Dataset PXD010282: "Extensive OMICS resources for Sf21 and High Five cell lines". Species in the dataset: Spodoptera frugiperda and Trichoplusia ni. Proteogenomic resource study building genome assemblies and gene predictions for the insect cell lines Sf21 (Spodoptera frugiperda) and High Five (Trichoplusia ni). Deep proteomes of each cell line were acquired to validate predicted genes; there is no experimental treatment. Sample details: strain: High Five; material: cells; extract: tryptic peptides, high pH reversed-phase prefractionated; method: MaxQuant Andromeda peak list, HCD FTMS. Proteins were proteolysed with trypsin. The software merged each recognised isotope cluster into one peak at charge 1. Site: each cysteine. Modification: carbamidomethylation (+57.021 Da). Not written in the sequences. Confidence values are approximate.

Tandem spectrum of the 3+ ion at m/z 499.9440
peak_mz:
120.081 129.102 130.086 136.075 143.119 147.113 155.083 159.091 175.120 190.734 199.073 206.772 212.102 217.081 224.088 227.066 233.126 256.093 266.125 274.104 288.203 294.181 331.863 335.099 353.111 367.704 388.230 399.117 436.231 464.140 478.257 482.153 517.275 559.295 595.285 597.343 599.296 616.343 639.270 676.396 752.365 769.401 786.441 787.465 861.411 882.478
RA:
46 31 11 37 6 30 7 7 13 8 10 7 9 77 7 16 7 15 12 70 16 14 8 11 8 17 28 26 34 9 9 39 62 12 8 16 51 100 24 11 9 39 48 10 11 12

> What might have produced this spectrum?
HQVAYLGLVENVR
Confidence: secure, 99%
Other contenders: none

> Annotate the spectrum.
175.120: y1 +R
388.230: y3 +NV
517.275: y4 +E
616.343: y5 +V
786.441: y7 +GL
266.125: b2 +HQ
436.231: b4 +VA
599.296: b5 +Y
769.401: b7 +LG
882.478: b8 +L
752.365: b7-17
136.075: imm Y

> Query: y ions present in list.
y1, y3, y4, y5 and y7.

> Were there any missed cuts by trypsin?
There are none.

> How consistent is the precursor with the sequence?
Theoretical m/z = 499.9439, thus error = +0.1 ppm.

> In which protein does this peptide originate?
Unconventional myosin ID (LOC118269231, A0A9R0D4S8, Spodoptera frugiperda), residues 596 to 608; it is shared, with other genes numbering 2.